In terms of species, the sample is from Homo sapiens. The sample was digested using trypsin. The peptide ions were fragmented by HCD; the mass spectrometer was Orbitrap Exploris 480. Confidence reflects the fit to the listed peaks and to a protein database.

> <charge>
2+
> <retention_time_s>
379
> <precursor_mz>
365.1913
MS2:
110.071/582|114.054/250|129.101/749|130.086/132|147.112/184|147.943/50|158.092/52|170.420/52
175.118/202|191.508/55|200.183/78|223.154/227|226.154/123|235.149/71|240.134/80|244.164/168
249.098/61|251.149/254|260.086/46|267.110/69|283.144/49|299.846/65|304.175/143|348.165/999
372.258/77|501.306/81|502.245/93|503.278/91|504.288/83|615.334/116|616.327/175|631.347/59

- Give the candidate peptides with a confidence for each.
  [Acetyl]-ASPTSPK, probability 0.95

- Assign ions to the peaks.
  {"114.054": "b1", "129.101": "y1-H2O", "130.086": "y1-NH3", "147.112": "y1", "226.154": "y2-H2O", "244.164": "y2", "616.327": "y6"}

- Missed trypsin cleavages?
  Missed sites: 0.

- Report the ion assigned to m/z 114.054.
  m/z 114.054 is labelled b1, which refers to the first residue (A), charge 1+.